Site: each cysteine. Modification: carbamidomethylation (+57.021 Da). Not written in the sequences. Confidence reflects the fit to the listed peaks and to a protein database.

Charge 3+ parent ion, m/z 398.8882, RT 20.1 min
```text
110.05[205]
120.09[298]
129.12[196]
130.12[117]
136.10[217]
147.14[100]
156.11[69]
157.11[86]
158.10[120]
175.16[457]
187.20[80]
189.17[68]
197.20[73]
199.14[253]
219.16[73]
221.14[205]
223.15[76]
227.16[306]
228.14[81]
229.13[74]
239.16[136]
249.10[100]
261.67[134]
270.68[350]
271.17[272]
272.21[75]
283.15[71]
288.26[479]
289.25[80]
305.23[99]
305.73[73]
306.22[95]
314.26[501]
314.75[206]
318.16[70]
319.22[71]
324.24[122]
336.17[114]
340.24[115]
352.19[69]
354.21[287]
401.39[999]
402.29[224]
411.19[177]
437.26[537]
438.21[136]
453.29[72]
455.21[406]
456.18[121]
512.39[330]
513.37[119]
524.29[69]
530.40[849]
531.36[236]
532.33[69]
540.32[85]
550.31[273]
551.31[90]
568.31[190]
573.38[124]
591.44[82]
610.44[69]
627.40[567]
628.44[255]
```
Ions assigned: y(1) at 175.16, y(2) at 288.26, y(3) at 401.39, y(4) at 530.40, y(5) at 627.40, y(5)^2 at 314.26, b(3) at 354.21, b(4) at 455.21, b(5) at 568.31, y(1)-H2O at 157.11, y(1)-NH3 at 158.10, y(2)-NH3 at 271.17, y(5)-NH3 at 610.44, b(2)-H2O at 199.14, b(3)-H2O at 336.17, b(4)-H2O at 437.26, b(5)-H2O at 550.31, b(6)-H2O^2 at 324.24, a(2) at 189.17, immonium H at 110.05, y(3) M+1 at 402.29, b(4)-H2O M+1 at 438.21, b(4) M+1 at 456.18, y(4) M+1 at 531.36, b(5)-H2O M+1 at 551.31, y(5) M+1 at 628.44
Candidates: {"SEHTIPEILR": 0.99}
Elemental formula: C52H87N15O17
Calculated mass: 1193.6404 Da
Precursor mass error: +2.0 ppm
Matched intensity: 62%
Backbone bonds with an ion: 7 of 9
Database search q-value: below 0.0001
Source protein: Uncharacterized protein (Nmar_1620, A9A638)
Residues: 115-124
Species: Nitrosopumilus maritimus
Precursor neutral mass: 1193.643 Da
Residues the ladder does not order: S1-H3

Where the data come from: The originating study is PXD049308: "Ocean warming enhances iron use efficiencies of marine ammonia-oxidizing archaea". The sample originates from Nitrosopumilus maritimus SCM1. The proteins were cleaved with trypsin. Instrument | Orbitrap Fusion. Fragment m/z values are accurate only to about 0.5.